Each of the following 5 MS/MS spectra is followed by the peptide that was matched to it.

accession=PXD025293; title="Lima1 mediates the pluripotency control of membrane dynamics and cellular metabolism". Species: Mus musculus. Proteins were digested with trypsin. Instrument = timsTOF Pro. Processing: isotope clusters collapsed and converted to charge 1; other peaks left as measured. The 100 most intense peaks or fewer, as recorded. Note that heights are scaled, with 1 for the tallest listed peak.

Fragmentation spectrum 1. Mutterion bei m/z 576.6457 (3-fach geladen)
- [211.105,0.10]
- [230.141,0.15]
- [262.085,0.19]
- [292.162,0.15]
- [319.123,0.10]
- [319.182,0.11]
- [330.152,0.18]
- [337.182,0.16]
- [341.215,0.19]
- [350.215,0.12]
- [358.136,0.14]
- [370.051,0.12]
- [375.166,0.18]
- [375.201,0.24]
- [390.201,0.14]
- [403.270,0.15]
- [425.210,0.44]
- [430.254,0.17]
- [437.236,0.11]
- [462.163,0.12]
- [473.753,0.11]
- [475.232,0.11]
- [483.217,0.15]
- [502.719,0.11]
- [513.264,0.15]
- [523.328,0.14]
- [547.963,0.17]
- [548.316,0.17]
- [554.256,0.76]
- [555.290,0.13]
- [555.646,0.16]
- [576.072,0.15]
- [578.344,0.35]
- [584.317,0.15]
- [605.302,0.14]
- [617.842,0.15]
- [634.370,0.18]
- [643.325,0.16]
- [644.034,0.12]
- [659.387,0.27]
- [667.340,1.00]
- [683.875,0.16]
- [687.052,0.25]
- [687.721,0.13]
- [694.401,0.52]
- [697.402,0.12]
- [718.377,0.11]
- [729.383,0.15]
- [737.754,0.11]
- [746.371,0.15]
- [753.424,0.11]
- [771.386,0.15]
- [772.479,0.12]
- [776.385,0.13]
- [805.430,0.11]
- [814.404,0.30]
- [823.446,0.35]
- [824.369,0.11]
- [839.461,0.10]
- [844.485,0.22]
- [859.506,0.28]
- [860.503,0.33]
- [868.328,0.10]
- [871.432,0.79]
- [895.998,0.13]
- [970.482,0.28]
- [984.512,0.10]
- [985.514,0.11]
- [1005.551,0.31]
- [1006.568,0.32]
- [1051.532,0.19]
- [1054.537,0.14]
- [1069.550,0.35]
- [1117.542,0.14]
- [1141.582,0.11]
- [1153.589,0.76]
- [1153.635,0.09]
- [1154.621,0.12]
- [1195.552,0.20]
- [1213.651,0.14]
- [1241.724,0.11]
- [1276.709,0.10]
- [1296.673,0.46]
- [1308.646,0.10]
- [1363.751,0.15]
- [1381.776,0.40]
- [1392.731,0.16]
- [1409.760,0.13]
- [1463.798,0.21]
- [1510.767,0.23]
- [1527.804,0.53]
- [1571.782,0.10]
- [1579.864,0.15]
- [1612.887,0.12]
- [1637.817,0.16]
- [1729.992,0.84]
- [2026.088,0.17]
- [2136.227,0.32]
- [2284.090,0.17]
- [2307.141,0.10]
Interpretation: SLM(+15.99)NLFFSLHVLYK (highly likely)
Molecular formula: C83H126N18O20S
Share of listed intensity explained: 15%
Assignments:
m/z 1527.804: y12
m/z 1069.550: b9
m/z 1006.568: y8
m/z 859.506: y7
m/z 659.387: y5
m/z 1510.767: y12-NH3
m/z 1463.798: y12-CH4SO
m/z 1051.532: b9-H2O
m/z 330.152: b3-H2O
m/z 430.254: y7^2
m/z 1363.751: y11-NH3
m/z 772.479: y6
m/z 805.430: b7-CH4SO
m/z 1153.635: y9

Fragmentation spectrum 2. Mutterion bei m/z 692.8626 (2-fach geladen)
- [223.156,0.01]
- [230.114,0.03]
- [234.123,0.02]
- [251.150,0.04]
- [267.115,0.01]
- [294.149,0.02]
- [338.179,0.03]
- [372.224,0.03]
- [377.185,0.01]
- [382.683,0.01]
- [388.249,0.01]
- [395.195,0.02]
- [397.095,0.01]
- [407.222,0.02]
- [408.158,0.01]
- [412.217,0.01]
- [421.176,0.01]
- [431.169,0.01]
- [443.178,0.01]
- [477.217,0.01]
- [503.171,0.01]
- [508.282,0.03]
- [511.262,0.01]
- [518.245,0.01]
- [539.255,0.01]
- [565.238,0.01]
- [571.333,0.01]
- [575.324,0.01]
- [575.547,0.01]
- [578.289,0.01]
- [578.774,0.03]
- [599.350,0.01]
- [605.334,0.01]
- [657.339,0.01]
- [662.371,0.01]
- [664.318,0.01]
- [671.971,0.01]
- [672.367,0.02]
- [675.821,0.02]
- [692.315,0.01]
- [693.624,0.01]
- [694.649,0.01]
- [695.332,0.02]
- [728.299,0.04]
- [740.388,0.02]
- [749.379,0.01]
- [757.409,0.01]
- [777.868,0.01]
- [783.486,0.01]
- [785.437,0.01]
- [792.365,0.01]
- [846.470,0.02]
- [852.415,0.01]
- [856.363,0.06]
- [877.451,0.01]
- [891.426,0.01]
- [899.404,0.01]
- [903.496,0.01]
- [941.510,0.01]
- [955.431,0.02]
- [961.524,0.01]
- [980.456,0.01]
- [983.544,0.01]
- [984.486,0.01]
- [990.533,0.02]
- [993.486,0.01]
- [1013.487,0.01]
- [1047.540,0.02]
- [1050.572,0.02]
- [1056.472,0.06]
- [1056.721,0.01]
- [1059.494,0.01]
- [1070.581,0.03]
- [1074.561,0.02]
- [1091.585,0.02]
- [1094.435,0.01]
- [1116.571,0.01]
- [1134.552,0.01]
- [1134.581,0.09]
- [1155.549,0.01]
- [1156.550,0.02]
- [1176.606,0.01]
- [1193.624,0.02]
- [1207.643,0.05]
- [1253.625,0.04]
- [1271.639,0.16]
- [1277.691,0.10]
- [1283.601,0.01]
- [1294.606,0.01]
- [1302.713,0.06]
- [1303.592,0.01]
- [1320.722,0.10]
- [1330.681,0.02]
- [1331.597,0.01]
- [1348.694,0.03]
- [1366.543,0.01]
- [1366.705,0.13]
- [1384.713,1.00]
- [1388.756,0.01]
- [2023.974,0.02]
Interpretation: IHSSGGPLQITM(+15.99)K (almost certain)
Molecular formula: C59H101N17O19S
Share of listed intensity explained: 22%
Assignments:
m/z 1271.639: y12
m/z 1134.581: y11
m/z 1207.643: y12-CH4SO
m/z 251.150: b2
m/z 1253.625: y12-H2O
m/z 508.282: y4
m/z 1070.581: y11-CH4SO
m/z 338.179: b3
m/z 395.195: y3
m/z 1091.585: b11
m/z 1074.561: b11-NH3
m/z 1047.540: y10
m/z 846.470: y7
m/z 990.533: b10
m/z 294.149: y2
m/z 877.451: b9
m/z 539.255: b6
m/z 511.262: a6
m/z 377.185: y3-H2O
m/z 1116.571: y11-H2O
m/z 903.496: y8
m/z 223.156: a2
m/z 983.544: y10-CH4SO

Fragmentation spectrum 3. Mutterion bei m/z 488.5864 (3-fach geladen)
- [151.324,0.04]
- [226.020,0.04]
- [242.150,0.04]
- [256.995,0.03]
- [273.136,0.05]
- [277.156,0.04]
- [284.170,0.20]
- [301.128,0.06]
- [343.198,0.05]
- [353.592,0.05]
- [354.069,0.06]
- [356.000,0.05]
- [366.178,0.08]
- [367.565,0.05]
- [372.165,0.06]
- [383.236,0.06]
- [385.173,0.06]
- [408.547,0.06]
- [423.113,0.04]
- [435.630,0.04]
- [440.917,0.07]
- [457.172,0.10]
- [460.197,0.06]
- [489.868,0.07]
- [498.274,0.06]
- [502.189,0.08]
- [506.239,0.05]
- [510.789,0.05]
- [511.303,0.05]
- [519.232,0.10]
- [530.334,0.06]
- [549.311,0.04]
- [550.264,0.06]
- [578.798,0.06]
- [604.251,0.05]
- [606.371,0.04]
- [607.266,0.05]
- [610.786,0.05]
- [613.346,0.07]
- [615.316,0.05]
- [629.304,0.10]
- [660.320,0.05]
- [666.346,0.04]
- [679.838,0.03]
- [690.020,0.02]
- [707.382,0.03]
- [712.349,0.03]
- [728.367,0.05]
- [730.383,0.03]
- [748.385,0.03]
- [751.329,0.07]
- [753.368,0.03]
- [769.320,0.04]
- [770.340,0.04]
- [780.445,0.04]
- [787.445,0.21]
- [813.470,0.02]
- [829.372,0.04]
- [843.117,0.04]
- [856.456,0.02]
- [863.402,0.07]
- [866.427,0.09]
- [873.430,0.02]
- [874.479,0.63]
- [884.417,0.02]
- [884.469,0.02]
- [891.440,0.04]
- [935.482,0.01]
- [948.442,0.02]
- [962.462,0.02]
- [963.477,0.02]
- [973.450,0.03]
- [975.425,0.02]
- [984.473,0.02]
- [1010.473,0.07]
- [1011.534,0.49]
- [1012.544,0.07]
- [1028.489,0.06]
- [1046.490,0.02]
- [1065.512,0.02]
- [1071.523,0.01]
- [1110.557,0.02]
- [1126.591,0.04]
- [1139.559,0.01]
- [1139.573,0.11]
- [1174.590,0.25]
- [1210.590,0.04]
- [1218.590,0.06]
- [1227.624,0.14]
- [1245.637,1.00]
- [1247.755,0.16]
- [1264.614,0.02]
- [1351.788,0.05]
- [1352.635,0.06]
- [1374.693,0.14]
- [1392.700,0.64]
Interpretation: AFAYHSYLQVHK (almost certain)
Molecular formula: C70H98N18O17
Share of listed intensity explained: 55%
Assignments:
m/z 1245.637: y10
m/z 1392.700: y11
m/z 874.479: y7
m/z 1011.534: y8
m/z 1174.590: y9
m/z 787.445: y6
m/z 284.170: y2
m/z 1374.693: y11-H2O
m/z 1227.624: y10-H2O
m/z 519.232: internal FAYH
m/z 1012.544: y8 M+1
m/z 383.236: y3
m/z 578.798: y9-H2O^2
m/z 301.128: internal YH
m/z 372.165: internal AYH
m/z 273.136: internal YH-CO
m/z 511.303: y4
m/z 242.150: internal LQ
m/z 277.156: internal YL
m/z 856.456: y7-H2O

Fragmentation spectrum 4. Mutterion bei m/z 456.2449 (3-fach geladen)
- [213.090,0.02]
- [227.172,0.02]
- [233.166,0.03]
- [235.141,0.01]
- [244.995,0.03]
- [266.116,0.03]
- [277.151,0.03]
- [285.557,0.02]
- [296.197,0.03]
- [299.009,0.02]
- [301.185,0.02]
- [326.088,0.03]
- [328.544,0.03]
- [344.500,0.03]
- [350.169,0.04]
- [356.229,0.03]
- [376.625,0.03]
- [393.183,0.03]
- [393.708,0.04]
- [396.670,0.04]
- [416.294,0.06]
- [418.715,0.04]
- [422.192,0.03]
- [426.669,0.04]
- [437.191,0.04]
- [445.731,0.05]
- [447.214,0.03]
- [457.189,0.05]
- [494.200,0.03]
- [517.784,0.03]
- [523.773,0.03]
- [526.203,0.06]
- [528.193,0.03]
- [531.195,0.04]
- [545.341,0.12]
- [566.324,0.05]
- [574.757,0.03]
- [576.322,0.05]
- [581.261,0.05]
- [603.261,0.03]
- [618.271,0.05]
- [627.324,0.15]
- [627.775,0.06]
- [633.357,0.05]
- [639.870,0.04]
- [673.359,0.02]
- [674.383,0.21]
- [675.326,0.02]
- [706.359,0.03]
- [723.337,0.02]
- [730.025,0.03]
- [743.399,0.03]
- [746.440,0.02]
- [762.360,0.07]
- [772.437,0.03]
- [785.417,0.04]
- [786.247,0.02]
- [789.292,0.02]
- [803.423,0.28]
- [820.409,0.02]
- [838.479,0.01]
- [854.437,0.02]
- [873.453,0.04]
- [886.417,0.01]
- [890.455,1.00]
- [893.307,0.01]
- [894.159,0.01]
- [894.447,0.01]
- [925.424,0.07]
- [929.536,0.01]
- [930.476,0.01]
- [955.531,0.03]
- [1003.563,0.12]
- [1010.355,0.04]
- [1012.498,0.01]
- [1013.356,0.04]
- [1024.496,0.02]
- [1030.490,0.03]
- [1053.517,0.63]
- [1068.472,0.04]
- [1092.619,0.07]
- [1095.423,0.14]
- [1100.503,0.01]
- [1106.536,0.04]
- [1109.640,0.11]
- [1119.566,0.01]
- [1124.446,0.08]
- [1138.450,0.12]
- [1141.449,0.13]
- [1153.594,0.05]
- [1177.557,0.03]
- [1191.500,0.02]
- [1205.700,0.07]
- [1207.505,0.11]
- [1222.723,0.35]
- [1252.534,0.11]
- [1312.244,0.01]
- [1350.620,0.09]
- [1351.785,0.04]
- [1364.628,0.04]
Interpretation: LTVYSEEELRK (almost certain)
Molecular formula: C60H99N15O21
Share of listed intensity explained: 41%
Assignments:
m/z 890.455: y7
m/z 1053.517: y8
m/z 803.423: y6
m/z 674.383: y5
m/z 627.324: y10^2
m/z 545.341: y4
m/z 416.294: y3
m/z 445.731: y7^2
m/z 393.708: y6-NH3^2
m/z 785.417: y6-H2O
m/z 350.169: internal VYS
m/z 296.197: b3-H2O
m/z 675.326: b6-H2O

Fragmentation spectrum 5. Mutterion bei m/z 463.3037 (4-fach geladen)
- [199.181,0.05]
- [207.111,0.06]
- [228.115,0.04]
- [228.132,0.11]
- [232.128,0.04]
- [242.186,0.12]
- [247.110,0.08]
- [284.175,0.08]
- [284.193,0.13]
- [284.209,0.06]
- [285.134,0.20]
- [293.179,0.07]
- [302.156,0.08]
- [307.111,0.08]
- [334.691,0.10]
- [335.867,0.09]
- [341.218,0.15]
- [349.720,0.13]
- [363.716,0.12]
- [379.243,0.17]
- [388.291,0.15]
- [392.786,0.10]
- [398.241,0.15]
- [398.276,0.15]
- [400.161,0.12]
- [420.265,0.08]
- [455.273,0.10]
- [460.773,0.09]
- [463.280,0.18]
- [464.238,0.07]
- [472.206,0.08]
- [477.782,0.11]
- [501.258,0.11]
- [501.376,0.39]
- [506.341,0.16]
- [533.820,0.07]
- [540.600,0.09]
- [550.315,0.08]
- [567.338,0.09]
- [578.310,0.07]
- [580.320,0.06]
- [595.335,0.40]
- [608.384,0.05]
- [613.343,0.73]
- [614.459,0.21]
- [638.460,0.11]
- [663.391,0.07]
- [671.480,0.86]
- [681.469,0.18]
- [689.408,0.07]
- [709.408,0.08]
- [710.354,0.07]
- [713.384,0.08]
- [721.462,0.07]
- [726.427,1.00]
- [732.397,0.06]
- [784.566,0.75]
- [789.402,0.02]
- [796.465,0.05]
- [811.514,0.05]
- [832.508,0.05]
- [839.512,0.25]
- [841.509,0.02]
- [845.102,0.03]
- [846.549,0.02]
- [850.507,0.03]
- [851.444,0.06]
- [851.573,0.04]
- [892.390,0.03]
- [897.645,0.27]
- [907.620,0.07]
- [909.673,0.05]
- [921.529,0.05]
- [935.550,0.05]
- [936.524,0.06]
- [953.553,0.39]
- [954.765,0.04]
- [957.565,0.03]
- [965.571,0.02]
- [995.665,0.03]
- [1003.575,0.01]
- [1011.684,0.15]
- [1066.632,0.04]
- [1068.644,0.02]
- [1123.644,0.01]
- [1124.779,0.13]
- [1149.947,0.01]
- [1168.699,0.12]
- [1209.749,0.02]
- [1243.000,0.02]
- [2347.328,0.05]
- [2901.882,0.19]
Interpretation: KHFSIILNLLGILLKK (almost certain)
Molecular formula: C90H156N22O19
Share of listed intensity explained: 61%
Assignments:
m/z 726.427: b6
m/z 671.480: y6
m/z 784.566: y7
m/z 613.343: b5
m/z 595.335: b5-H2O
m/z 501.376: y4
m/z 953.553: b8
m/z 897.645: y8
m/z 839.512: b7
m/z 614.459: y5
m/z 285.134: internal HF
m/z 506.341: y9^2
m/z 398.241: internal NLLG
m/z 388.291: y3
m/z 341.218: internal ILN
m/z 1011.684: y9
m/z 1124.779: y10
m/z 363.716: b6^2
m/z 242.186: internal LK
m/z 228.132: internal LN
m/z 392.786: y7^2
m/z 420.265: b7^2
m/z 709.408: b6-NH3
m/z 533.820: b9^2
m/z 936.524: b8-NH3
m/z 935.550: b8-H2O
m/z 811.514: a7
m/z 1066.632: b9